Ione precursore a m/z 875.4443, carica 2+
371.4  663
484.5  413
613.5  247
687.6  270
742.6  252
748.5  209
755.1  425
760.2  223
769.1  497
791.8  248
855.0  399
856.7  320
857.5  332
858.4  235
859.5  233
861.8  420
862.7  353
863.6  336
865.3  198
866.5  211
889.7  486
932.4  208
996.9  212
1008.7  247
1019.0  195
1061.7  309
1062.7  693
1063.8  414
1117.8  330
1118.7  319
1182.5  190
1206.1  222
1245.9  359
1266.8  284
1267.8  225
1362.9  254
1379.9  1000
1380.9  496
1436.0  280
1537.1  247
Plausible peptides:
  NVTW[+3.9949]QDIFEEIPVR (good, 90%)
Molecular formula: C79H120N20O25 | Mass error: +0.4 ppm | Backbone bonds with an ion: 10 of 13 | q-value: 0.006 | Precursor neutral mass: 1748.874 Da
Marked peaks:
m/z 1379.9: b11
m/z 371.4: y3
m/z 769.1: y12^2
m/z 1380.9: b11 iso1
m/z 889.7: y7
m/z 484.5: y4
m/z 1245.9: y10
m/z 1117.8: y9
m/z 1266.8: b10
m/z 1436.0: y11
m/z 1362.9: b11-NH3
m/z 742.6: y6
m/z 613.5: y5
m/z 1008.7: b8
m/z 1537.1: y12
m/z 1267.8: b10 iso1
m/z 760.2: y12-H2O^2
m/z 866.5: p-H2O^2
m/z 748.5: b6

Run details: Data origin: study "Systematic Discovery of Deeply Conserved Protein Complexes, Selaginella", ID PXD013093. The specimen is from Selaginella moellendorffii. Experimental condition: run type: fraction series; material: green tissue; extract: native protein extract, size exclusion chromatography; fraction: SEC fraction 12. Proteolytic enzyme: trypsin. Spectra from Orbitrap Fusion Lumos. Fragment masses are of low resolution, good to about 0.5 m/z.